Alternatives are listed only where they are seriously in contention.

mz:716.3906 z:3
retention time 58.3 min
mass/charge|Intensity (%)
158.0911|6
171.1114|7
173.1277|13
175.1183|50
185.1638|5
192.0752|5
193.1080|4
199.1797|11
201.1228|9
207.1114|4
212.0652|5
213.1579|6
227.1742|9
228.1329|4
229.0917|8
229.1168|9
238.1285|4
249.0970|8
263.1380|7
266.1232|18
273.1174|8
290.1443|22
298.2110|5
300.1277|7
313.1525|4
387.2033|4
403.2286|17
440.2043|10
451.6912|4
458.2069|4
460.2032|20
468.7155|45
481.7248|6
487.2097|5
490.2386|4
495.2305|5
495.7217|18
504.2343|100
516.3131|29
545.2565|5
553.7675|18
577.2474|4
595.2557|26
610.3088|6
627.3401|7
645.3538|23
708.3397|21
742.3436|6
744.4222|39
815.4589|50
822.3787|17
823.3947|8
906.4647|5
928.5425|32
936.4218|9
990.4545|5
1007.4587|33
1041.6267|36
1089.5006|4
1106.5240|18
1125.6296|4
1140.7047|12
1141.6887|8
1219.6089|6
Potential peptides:
1. [+57.0215]-AHGGTNINNAVLLAVELLDR	uncertain
2. AH[+57.0215]GGTNINNAVLLAVELLDR	outside chance
Observed mass: 2146.150 Da
Marked peaks (top candidate): 175.1183 is y(1), 290.1443 is y(2), 403.2286 is y(3), 516.3131 is y(4), 645.3538 is y(5), 744.4222 is y(6), 815.4589 is y(7), 928.5425 is y(8), 1041.6267 is y(9), 266.1232 is b(2), 595.2557 is b(6), 708.3397 is b(7), 822.3787 is b(8), 936.4218 is b(9), 468.7155 is b(9) 2+, 1007.4587 is b(10), 504.2343 is b(10) 2+, 1106.5240 is b(11), 553.7675 is b(11) 2+, 1219.6089 is b(12), 610.3088 is b(12) 2+, 158.0911 is y(1)-NH3, 273.1174 is y(2)-NH3, 627.3401 is y(5)-H2O, 577.2474 is b(6)-H2O, 460.2032 is b(9)-NH3 2+, 495.2305 is b(10)-H2O 2+, 495.7217 is b(10)-NH3 2+, 1089.5006 is b(11)-NH3, 545.2565 is b(11)-NH3 2+, 238.1285 is a(2), 171.1114 is internal-AV, 185.1638 is internal-VL-CO, 199.1797 is internal-LL-CO, 201.1228 is internal-VE-CO, 213.1579 is internal-VL, 227.1742 is internal-LL, 228.1329 is internal-NI, 229.0917 is internal-NN, 229.1168 is internal-VE, 298.2110 is internal-LLA, 300.1277 is internal-NNA

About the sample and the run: Digestion protease: trypsin. Fragmentation type: HCD.